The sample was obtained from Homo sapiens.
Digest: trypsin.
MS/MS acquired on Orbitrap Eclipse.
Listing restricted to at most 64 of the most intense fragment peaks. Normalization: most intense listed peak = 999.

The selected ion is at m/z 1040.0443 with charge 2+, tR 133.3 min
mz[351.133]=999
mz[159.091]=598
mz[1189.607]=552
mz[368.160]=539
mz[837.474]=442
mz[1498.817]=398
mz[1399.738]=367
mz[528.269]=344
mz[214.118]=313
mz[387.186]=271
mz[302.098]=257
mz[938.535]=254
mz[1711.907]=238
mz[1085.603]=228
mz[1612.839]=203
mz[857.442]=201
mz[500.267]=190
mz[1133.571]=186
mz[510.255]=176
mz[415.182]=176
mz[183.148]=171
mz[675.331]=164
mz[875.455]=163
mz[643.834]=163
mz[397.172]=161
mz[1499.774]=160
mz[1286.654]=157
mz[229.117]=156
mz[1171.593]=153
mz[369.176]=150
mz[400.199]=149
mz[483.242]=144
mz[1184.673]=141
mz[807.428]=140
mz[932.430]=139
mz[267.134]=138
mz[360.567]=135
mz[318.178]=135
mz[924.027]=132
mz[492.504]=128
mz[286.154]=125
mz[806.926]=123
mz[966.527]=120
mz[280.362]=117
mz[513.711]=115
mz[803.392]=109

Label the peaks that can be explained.
y2 (368.16) | b3 (302.10) | b4 (415.18) | b5 (528.27) | b6 (675.33) | b8 (875.46) | b11 (1189.61) | b12 (1286.65) | b12^2 (643.83) | b13 (1399.74) | b14 (1498.82) | b15 (1612.84) | b15^2 (806.93) | b16 (1711.91) | y17-H2O^2 (966.53) | b4-H2O (397.17) | b5-H2O (510.26) | b8-H2O (857.44) | b11-H2O (1171.59) | a4 (387.19) | a5 (500.27) | int(VN) (214.12) | int(DL) (229.12) | int(VW) (286.15) | int(NVW) (400.20) | immonium W (159.09) | b15^2 isotope (807.43)

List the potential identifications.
{"EGDLLFTVAKDPIVNVWY": "near certain"}

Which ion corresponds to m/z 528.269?
Ion: b5. m/z: 528.269. Corresponds to the first 5 residues (EGDLL), charge 1+.

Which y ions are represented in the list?
y2.

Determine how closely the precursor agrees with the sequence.
The m/z should be 1040.0435 in theory, so the error is +0.8 ppm.